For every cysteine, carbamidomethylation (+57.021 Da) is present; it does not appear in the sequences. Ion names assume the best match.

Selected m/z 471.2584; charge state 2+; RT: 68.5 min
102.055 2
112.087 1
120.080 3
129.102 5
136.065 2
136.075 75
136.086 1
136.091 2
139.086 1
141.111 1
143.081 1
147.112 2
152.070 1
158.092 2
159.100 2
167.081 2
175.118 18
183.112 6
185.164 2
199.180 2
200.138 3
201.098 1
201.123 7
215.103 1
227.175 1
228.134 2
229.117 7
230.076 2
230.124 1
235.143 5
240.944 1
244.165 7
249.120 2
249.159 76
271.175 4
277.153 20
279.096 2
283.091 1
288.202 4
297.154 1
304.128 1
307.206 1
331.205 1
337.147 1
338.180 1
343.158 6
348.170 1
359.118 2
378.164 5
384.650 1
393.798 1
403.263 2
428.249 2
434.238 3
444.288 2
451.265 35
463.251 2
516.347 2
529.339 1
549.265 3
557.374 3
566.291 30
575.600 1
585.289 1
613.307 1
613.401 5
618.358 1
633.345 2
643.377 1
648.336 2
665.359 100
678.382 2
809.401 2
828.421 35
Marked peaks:
  112.087 imm. R-NH3
  136.075 imm. Y
  158.092 y1-NH3
  175.118 y1
  215.103 VD internal
  249.159 a2
  271.175 y2-NH3
  277.153 b2
  279.096 DY internal
  288.202 y2
  378.164 YVD internal
  434.238 y3-NH3
  451.265 y3
  549.265 y4-NH3
  566.291 y4
  648.336 y5-NH3
  665.359 y5
  828.421 y6
Call: LYVDYLR - confident
Chemical formula: C45H68N10O12 | Monoisotopic mass: 940.5018 Da | Error: +0.5 ppm | Explained intensity: 77% | Bond coverage: 6 of 6 | Stretches of unproven order: none

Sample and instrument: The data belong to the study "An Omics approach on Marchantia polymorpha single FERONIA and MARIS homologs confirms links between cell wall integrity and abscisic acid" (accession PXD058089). Species: Marchantia polymorpha. Sample details: run type: fraction series; material: thallus with rhizoids; pooled conditions: Tak-1, Tak-2, Mpfer-1, Mpmri-1; extract: strong cation exchange fractionation; fraction: SCX fraction 8. Enzyme: trypsin. These are HCD spectra acquired on Q Exactive Plus.